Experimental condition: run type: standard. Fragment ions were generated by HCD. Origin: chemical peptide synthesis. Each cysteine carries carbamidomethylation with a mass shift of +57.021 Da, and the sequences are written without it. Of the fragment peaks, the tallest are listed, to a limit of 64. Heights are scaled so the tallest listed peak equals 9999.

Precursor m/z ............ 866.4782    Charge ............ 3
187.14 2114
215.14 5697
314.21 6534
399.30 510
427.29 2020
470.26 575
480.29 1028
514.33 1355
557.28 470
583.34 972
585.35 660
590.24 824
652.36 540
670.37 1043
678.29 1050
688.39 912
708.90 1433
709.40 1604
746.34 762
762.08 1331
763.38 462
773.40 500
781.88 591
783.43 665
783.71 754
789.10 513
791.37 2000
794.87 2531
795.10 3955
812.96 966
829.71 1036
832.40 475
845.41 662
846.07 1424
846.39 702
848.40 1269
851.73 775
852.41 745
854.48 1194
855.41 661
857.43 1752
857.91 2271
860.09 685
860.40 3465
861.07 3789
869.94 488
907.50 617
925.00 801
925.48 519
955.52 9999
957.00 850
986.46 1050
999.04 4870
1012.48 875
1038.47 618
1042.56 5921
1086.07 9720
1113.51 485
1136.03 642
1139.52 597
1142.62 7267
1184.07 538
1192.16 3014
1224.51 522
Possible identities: {"TLVLSSSPTSPTQEPLPGGKTPFKK": "90%"}
Modified residues: none | Calculated mass: 2596.4112 Da | Neutral mass: 2596.413 Da | Stretches of unproven order: T1-L2, P8-S10, P11-E14, P15-L16, P17-K25
Identified fragments: a2 at 187.14, b2 at 215.14, b3 at 314.21, a4 at 399.30, b4 at 427.29, y9^2 at 480.29, b5 at 514.33, b6-H2O at 583.34, y11^2 at 585.35, b7-H2O at 670.37, b7 at 688.39, y22^3 at 762.08, y23^3 at 795.10, y15^2 at 812.96, y18^2 at 955.52, y19^2 at 999.04, y20^2 at 1042.56, y21^2 at 1086.07, y22^2 at 1142.62, y23^2 at 1192.16